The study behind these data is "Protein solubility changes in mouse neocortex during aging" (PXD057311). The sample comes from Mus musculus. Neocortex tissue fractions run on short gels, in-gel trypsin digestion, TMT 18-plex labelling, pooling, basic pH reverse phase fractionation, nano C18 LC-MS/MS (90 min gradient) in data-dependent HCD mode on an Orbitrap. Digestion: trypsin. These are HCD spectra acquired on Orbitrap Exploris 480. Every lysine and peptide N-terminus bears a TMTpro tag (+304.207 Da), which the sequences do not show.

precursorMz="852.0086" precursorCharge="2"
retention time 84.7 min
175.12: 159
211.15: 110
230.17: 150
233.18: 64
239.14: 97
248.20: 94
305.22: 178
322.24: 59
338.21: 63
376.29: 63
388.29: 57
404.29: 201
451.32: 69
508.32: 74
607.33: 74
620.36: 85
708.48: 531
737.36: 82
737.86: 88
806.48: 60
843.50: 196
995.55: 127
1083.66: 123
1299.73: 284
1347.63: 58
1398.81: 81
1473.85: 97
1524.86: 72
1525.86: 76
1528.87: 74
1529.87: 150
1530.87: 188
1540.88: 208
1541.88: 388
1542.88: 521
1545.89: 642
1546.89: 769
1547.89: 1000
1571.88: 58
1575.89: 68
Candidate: VSELFDKTR (0.98)
Molecular formula: C64[13C]14H129N15[15N]4O22 | Precursor mass error: +6.8 ppm | Bonds covered: 4 of 8 | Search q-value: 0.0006 | Protein's organism: Mus musculus
Peaks accounted for:
175.12  y1
305.22  cleaved tag
376.29  a1
404.29  b1
620.36  b3
708.48  y3
806.48  y4-NH3
843.50  precursor-NH3 2+
995.55  b6
1083.66  y6
1299.73  y8